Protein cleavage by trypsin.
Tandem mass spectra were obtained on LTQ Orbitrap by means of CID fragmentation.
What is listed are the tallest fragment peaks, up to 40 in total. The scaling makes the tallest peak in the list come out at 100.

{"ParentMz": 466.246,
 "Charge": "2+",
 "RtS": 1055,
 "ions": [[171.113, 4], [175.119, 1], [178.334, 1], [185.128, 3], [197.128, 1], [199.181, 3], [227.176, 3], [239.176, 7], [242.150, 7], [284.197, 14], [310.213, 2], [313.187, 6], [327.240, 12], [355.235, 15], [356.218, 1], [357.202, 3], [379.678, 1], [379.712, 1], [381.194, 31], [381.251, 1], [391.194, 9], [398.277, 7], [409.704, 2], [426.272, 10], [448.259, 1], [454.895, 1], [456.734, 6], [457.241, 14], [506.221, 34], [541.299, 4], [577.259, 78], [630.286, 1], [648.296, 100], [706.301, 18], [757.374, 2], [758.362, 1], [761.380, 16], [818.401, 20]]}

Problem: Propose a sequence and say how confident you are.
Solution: IGIAADTDR
Estimated confidence: almost certain
Alternatives: none close

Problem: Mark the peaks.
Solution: y1 at 175.119, y3 at 391.194, y4 at 506.221, y5 at 577.259, y6 at 648.296, y7 at 761.380, y7++ at 381.194, y8 at 818.401, y8++ at 409.704, b2 at 171.113, b3 at 284.197, b4 at 355.235, b5 at 426.272, b6 at 541.299, b8 at 757.374, y6-H2O at 630.286, a4 at 327.240, a5 at 398.277, precursor-H2O++ at 457.241, int. IA at 185.128, int. GIA at 242.150, int. GIAA at 313.187

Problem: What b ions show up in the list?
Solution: b2, b3, b4, b5, b6 and b8.

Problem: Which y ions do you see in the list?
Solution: y1, y3, y4, y5, y6, y7 and y8.